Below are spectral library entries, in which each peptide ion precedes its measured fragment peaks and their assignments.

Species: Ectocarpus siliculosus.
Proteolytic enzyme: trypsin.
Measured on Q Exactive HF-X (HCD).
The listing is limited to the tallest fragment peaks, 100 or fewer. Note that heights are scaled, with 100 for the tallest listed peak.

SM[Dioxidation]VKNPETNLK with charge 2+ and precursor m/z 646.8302
101.072 : 3%
102.056 : 3% <immonium E>
110.072 : 6%
120.081 : 3%
129.092 : 4%
129.103 : 71% <y1-18>
130.087 : 12% <y1-17>
131.082 : 25%
134.994 : 12%
136.076 : 4%
143.082 : 12%
147.113 : 31% <y1>
159.077 : 18%
175.119 : 13%
178.054 : 4%
204.135 : 5%
210.026 : 40%
212.022 : 6%
216.070 : 9%
216.096 : 4%
216.135 : 4%
223.076 : 12% <a2>
226.118 : 3%
228.135 : 15%
228.171 : 24%
234.145 : 19%
251.070 : 100% <b2>
258.156 : 3%
260.198 : 12% <y2>
269.126 : 3%
271.177 : 5%
283.147 : 3%
285.091 : 19%
299.172 : 28%
302.273 : 3%
313.188 : 4%
314.189 : 6%
322.155 : 5%
333.122 : 3%
342.217 : 5% <int VKN>
347.230 : 10%
348.233 : 13%
350.139 : 21% <b3>
357.214 : 5% <y3-17>
368.241 : 4%
374.240 : 5% <y3>
384.261 : 9%
385.265 : 14%
386.207 : 4%
387.208 : 5%
411.226 : 4%
412.257 : 7%
413.261 : 14%
418.267 : 6%
419.271 : 9%
423.652 : 3%
442.199 : 3%
455.149 : 5%
455.654 : 9%
460.218 : 3% <b8^2>
472.282 : 5%
475.289 : 14% <y4>
478.236 : 5% <b4>
482.185 : 7%
489.306 : 4%
490.310 : 11%
500.291 : 8%
515.356 : 3%
517.741 : 3%
521.800 : 6% <y9^2>
533.222 : 6%
534.685 : 4%
555.279 : 6% <int PETNL>
574.266 : 10% <b5-18>
575.255 : 6% <b5-17>
592.279 : 23% <b5>
597.216 : 12%
603.313 : 4% <y10^2>
628.385 : 6%
629.306 : 3%
637.847 : 10%
638.334 : 31%
638.821 : 7%
684.348 : 4%
701.385 : 56% <y6>
798.402 : 4% <y7-17>
815.426 : 40% <y7>
818.379 : 4% <b7>
821.439 : 13%
860.442 : 3%
892.476 : 3%
909.290 : 5%
910.289 : 6%
919.421 : 5% <b8>
943.522 : 18% <y8>
1016.432 : 3% <b9-17>
1033.457 : 5% <b9>
1042.603 : 8% <y9>
1043.585 : 3%
1147.537 : 3%
Confidence: 0.90

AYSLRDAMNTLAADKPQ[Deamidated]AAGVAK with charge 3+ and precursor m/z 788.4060
172.072 : 14%
175.119 : 22%
183.149 : 10%
199.108 : 10%
200.140 : 11% <y2-18>
207.113 : 18% <a2>
218.150 : 28% <y2>
226.118 : 15%
227.102 : 20%
235.108 : 11% <b2>
244.130 : 12%
254.159 : 8%
267.110 : 9%
283.144 : 15%
285.120 : 13%
302.281 : 9%
369.189 : 19%
430.232 : 19%
435.755 : 18% <y9^2>
449.192 : 9%
461.212 : 10%
525.268 : 12% <int PQ[Deamidated]AAGV>
528.786 : 10% <y11^2>
535.323 : 19%
540.805 : 10%
553.259 : 33% <b10-18^2>
562.266 : 24% <b10^2>
564.306 : 9% <y12^2>
596.301 : 12%
612.260 : 14%
626.274 : 11%
650.349 : 9%
662.671 : 8%
673.374 : 11%
676.282 : 19%
683.334 : 9%
698.295 : 10%
706.344 : 12% <b6>
711.329 : 12%
725.341 : 10%
728.385 : 9% <y15^2>
732.377 : 12%
742.409 : 100% <y8>
760.358 : 9% <b7-17>
761.375 : 80%
763.407 : 19%
770.355 : 10%
771.358 : 12%
779.389 : 20%
782.401 : 15% <prec-18^3>
795.377 : 19%
811.400 : 11% <b15^2>
858.404 : 10%
861.398 : 12%
862.422 : 11%
870.509 : 16% <y9>
880.966 : 9%
886.445 : 10%
894.419 : 12%
895.441 : 17%
908.432 : 24% <b8>
910.460 : 16%
916.446 : 9%
918.414 : 30%
932.440 : 13%
933.452 : 13%
943.488 : 10%
944.455 : 10%
960.459 : 15%
965.457 : 16%
971.999 : 10%
972.492 : 14%
973.455 : 10%
981.478 : 11%
985.534 : 22% <y10>
988.472 : 17%
1007.504 : 10%
1016.986 : 31%
1022.482 : 23% <b9>
1045.489 : 9%
1056.573 : 28% <y11>
1067.508 : 9%
1073.549 : 11% <b21^2>
1077.517 : 8%
1079.498 : 10%
1080.621 : 22%
1081.600 : 12%
1089.551 : 9%
1096.529 : 14%
1105.518 : 14% <b10-18>
1109.549 : 9%
1112.527 : 11%
1123.520 : 40% <b10>
1127.607 : 42% <y12>
1162.579 : 10%
1236.608 : 25% <b11>
1240.633 : 15%
1307.636 : 23% <b12>
1378.684 : 20% <b13>
1493.708 : 40% <b14>
Confidence: 0.90

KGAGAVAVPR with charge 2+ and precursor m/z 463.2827
70.066 : 23% <immonium P>
72.082 : 8% <immonium V>
73.048 : 5%
84.045 : 10%
84.082 : 90% <immonium K-17>
86.097 : 19%
87.056 : 9%
88.040 : 21%
91.058 : 8%
101.108 : 10% <a1>
102.056 : 22%
110.072 : 8%
112.088 : 3% <immonium R-17>
115.087 : 4%
120.081 : 15%
129.103 : 100%
130.051 : 3%
130.087 : 5%
131.082 : 15%
133.043 : 5%
133.062 : 3%
136.077 : 7%
143.046 : 4%
147.113 : 8%
149.046 : 4%
150.990 : 3%
151.997 : 4%
155.119 : 3%
159.077 : 8%
160.044 : 4%
167.057 : 6%
169.098 : 6% <b2-17>
171.114 : 3%
175.120 : 22% <y1>
178.054 : 9%
184.073 : 3%
185.056 : 11%
186.125 : 7% <b2>
187.026 : 4%
195.041 : 5%
198.125 : 3%
202.084 : 5%
210.026 : 18%
212.043 : 8%
212.068 : 4%
213.050 : 5%
215.066 : 10%
226.121 : 4%
230.077 : 8%
235.084 : 6%
237.008 : 17%
239.153 : 3% <b3-18>
240.135 : 3% <b3-17>
241.598 : 3%
246.930 : 4%
251.152 : 3%
255.146 : 9% <y2-17>
257.163 : 4% <b3>
258.157 : 3%
262.057 : 9%
272.173 : 8% <y2>
276.173 : 5%
278.901 : 19%
294.029 : 14%
302.270 : 4%
306.935 : 4%
313.199 : 5%
322.156 : 5%
341.021 : 3%
342.019 : 9%
354.694 : 3%
359.029 : 21%
360.030 : 52%
361.027 : 21%
371.715 : 8%
385.222 : 4% <b5>
398.058 : 7%
416.073 : 4%
418.188 : 9%
420.223 : 4%
430.090 : 26%
431.086 : 11%
442.279 : 14% <y4>
446.125 : 4%
454.283 : 5% <prec-18^2>
454.772 : 13% <prec-17^2>
456.295 : 3%
474.717 : 4%
482.184 : 7%
533.211 : 11%
538.352 : 5%
541.346 : 12% <y5>
597.215 : 7%
612.389 : 4% <y6>
636.836 : 3%
654.399 : 3% <b8>
669.405 : 12% <y7>
740.441 : 11% <y8>
797.463 : 27% <y9>
820.330 : 4%
Confidence: 0.99

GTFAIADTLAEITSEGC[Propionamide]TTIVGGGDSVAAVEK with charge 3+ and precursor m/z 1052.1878
244.165 : 3%
258.145 : 8% <y2-18>
276.155 : 11% <y2>
288.135 : 9% <b3-18>
306.145 : 7% <b3>
349.188 : 4% <a4>
375.224 : 9% <y3>
377.182 : 22% <b4>
445.245 : 3%
446.260 : 12% <y4>
448.221 : 4%
462.270 : 5% <a5>
472.253 : 6% <b5-18>
490.266 : 10% <b5>
517.298 : 16% <y5>
518.310 : 3%
530.247 : 2%
533.311 : 3% <a6>
543.292 : 6% <b6-18>
544.783 : 2% <y12^2>
561.304 : 6% <b6>
573.301 : 3%
585.327 : 2%
597.264 : 2%
601.286 : 4%
615.273 : 3%
616.366 : 2% <y6>
632.232 : 2%
640.294 : 2%
643.317 : 2%
658.309 : 3%
676.333 : 4% <b7>
686.366 : 2% <y7-17>
688.327 : 2%
696.338 : 5%
703.404 : 8% <y7>
704.396 : 3%
714.351 : 11%
715.369 : 2%
733.270 : 3%
741.341 : 3%
745.321 : 3%
759.363 : 7% <b8-18>
777.376 : 11% <b8>
785.406 : 3%
801.370 : 3%
813.406 : 4%
815.414 : 3%
818.424 : 6% <y8>
827.437 : 3%
828.340 : 3%
843.376 : 3%
846.362 : 5%
847.377 : 2%
848.396 : 3%
854.436 : 4%
864.380 : 3%
872.451 : 12% <b9-18>
875.449 : 11% <y9>
890.461 : 9% <b9>
925.465 : 2%
926.470 : 2%
932.467 : 30% <y10>
942.441 : 3%
943.486 : 7% <b10-18>
957.395 : 3%
959.456 : 3%
961.497 : 9% <b10>
963.451 : 2%
971.466 : 2%
975.417 : 3%
977.459 : 3%
989.489 : 100% <y11>
1013.477 : 2%
1028.454 : 2%
1046.457 : 2%
1070.535 : 4%
1072.530 : 9% <b11-18>
1088.557 : 80% <y12>
1090.550 : 21% <b11>
1101.693 : 5%
1141.023 : 3%
1141.518 : 6%
1159.531 : 3%
1185.621 : 5% <b12-18>
1201.641 : 15% <y13>
1203.626 : 9% <b12>
1205.598 : 2%
1260.607 : 2%
1286.672 : 3% <b13-18>
1302.688 : 11% <y14>
1304.677 : 7% <b13>
1355.667 : 2%
1403.743 : 8% <y15>
1559.733 : 2%
1577.775 : 4% <b16>
1634.807 : 5% <y17>
1635.780 : 3%
1850.884 : 2% <y19>
1951.913 : 2% <y20>
Confidence: 0.90

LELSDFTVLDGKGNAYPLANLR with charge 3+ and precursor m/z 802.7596
169.096 : 7%
171.112 : 10%
173.128 : 9% <int LS-28>
175.119 : 13% <y1>
186.087 : 5% <int NA>
197.128 : 5%
201.124 : 15% <int LS>
203.120 : 9%
215.139 : 74% <a2>
231.113 : 6%
235.107 : 9% <int AY>
240.134 : 15%
243.134 : 100% <b2>
246.155 : 5%
249.158 : 11%
272.668 : 6%
283.141 : 5%
284.193 : 6%
298.137 : 6% <int LSD-18>
302.282 : 7%
316.149 : 8% <int LSD>
342.210 : 9% <y6^2>
356.219 : 11% <b3>
371.173 : 11%
388.228 : 9%
402.246 : 5% <y3>
416.259 : 5%
433.169 : 7%
445.202 : 7%
451.182 : 6% <int SDFT>
463.212 : 6%
470.240 : 9%
473.281 : 9% <y4>
503.256 : 7%
515.257 : 5%
527.288 : 5%
532.237 : 11%
564.264 : 6%
601.277 : 6%
632.297 : 11%
637.359 : 10% <y12^2>
637.847 : 8%
639.293 : 6%
645.316 : 7%
663.325 : 6%
683.419 : 95% <y6>
685.410 : 6%
692.369 : 13%
694.861 : 7% <y13^2>
695.361 : 8% <y13^2 iso1>
738.349 : 9%
742.890 : 5% <y14-17^2>
745.378 : 10% <b14^2>
751.413 : 19% <y14^2>
763.413 : 14%
775.381 : 8%
798.080 : 5%
800.948 : 18% <y15^2>
819.387 : 6%
846.472 : 31% <y7>
848.444 : 7%
851.469 : 24% <y16^2>
879.791 : 6%
886.431 : 6%
887.431 : 6%
894.449 : 19%
902.448 : 8% <b17-17^2>
902.953 : 10% <b17-17^2 iso1>
917.516 : 15% <y8>
917.815 : 6%
924.996 : 20% <y17^2>
973.485 : 8%
979.168 : 8%
982.520 : 15% <y18^2>
984.022 : 18%
984.510 : 8%
1017.518 : 9% <y19-17^2>
1026.025 : 37% <y19^2>
1031.544 : 12% <y9>
1033.522 : 9%
1048.544 : 12%
1072.510 : 6%
1073.543 : 6%
1082.578 : 34% <y20^2>
1088.577 : 51% <y10>
1118.515 : 8%
1141.101 : 16%
1147.070 : 6%
1175.565 : 17%
1176.566 : 22%
1205.604 : 8%
1216.660 : 5% <y11>
1254.646 : 6%
1273.702 : 19% <y12>
1289.630 : 6%
1290.635 : 6%
1388.723 : 18% <y13>
1389.745 : 14%
1501.817 : 18% <y14>
1503.791 : 5%
Confidence: 0.99